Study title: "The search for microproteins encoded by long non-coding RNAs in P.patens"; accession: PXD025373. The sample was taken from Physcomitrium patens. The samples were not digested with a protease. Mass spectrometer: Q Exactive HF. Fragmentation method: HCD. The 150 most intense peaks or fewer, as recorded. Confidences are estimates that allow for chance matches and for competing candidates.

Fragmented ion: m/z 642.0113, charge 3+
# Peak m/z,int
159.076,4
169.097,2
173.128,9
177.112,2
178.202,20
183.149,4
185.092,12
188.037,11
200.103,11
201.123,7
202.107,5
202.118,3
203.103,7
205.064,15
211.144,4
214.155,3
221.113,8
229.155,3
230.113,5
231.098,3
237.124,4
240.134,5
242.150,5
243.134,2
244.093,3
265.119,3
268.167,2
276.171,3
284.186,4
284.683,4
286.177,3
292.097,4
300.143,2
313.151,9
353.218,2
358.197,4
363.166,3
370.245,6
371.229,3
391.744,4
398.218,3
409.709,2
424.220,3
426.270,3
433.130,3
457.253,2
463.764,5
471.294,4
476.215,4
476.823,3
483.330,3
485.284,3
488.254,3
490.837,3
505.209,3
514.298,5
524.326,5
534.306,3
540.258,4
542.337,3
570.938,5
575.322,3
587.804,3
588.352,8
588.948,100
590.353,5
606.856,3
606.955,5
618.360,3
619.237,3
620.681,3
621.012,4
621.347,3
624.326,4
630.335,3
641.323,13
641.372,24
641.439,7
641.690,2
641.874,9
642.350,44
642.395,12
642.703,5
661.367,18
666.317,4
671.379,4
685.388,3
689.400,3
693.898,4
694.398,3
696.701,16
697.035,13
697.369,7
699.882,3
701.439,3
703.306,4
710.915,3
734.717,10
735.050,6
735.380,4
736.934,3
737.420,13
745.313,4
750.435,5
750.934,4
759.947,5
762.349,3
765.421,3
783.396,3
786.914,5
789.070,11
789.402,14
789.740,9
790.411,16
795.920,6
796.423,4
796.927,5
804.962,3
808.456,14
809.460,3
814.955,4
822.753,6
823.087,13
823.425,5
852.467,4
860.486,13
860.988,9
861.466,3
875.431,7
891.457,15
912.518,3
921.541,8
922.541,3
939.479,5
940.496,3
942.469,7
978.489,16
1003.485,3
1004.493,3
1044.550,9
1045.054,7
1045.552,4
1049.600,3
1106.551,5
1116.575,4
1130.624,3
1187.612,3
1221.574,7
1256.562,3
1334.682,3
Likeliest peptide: GM[+15.9949]SNVEKIQLAFKQITT, 99%
Calculated monoisotopic mass: 1923.0135 Da; Precursor mass error: -0.8 ppm; Share of listed intensity explained: 18%; Bonds covered: 12 of 16; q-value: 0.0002; From protein: Uncharacterized protein (LOC112291799, A0A2K1JIX3); Protein positions: 24-40; Order not fixed by the main ion series: G1-M2, E6-K7, K13-Q14
Ions assigned: 221.113 -> y2 +TT, 590.353 -> y5 +KQI, 737.420 -> y6 +F, 808.456 -> y7 +A, 921.541 -> y8 +L, 1049.600 -> y9 +Q, 759.947 -> y13^2+, 860.486 -> y15^2+ +SN, 205.064 -> b2 +GM[+15.9949], 292.097 -> b3 +S, 505.209 -> b5 +NV, 762.349 -> b7 +EK, 875.431 -> b8 +I, 1003.485 -> b9 +Q, 1116.575 -> b10 +L, 1187.612 -> b11 +A, 1334.682 -> b12 +F, 795.920 -> b14^2+ +KQ, 852.467 -> b15^2+ +I, 203.103 -> y2-18, 745.313 -> b7-17, 786.914 -> b14-18^2+, 620.681 -> prec-64^3+, 621.012 -> prec-64^3+ iso1, 621.347 -> prec-64^3+ iso2, 796.423 -> b14^2+ iso1, 796.927 -> b14^2+ iso2, 809.460 -> y7 iso1, 860.988 -> y15^2+ iso1, 922.541 -> y8 iso1, 1004.493 -> b9 iso1